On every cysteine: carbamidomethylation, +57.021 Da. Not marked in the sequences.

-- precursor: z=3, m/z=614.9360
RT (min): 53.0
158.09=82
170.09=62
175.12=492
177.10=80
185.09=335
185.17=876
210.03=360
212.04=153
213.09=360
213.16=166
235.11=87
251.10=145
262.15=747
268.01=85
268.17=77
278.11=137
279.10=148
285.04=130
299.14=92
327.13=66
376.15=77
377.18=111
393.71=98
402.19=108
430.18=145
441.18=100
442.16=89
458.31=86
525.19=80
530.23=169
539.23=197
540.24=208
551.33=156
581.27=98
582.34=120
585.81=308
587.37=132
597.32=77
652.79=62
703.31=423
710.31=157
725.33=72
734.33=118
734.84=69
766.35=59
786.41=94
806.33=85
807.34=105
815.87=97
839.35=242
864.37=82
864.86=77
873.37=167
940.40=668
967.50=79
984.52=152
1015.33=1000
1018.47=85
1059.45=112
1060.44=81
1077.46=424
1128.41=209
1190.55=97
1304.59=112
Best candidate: PDYYNLHTEENYER - 0.99
Modifications: none
Molecular formula: C81H111N21O29
Calculated monoisotopic mass: 1841.7857 Da
Error: +0.3 ppm
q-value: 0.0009
Residues whose order the peaks leave open: N11-E13
What each peak is: 175.12 y1 | 581.27 y4 | 710.31 y5 | 839.35 y6 | 940.40 y7 | 1077.46 y8 | 539.23 y8++ | 1190.55 y9 | 1304.59 y10 | 652.79 y10++ | 734.33 y11++ | 815.87 y12++ | 873.37 y13++ | 213.09 b2 | 376.15 b3 | 766.35 b6 | 158.09 y1-NH3 | 1059.45 y8-H2O | 1060.44 y8-NH3 | 530.23 y8-H2O++ | 725.33 y11-H2O++ | 807.34 y12-NH3++ | 864.37 y13-H2O++ | 864.86 y13-NH3++ | 185.09 a2 | 441.18 YYN internal | 442.16 DYY internal

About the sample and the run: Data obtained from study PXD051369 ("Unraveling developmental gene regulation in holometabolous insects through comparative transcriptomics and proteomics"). Organism(s): Bombyx mori. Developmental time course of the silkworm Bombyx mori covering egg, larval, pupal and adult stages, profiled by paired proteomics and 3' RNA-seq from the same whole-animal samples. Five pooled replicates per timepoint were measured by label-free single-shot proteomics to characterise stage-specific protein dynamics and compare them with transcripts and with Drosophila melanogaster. The protease used was trypsin. Fragmentation by HCD; spectra measured on Orbitrap Exploris 480.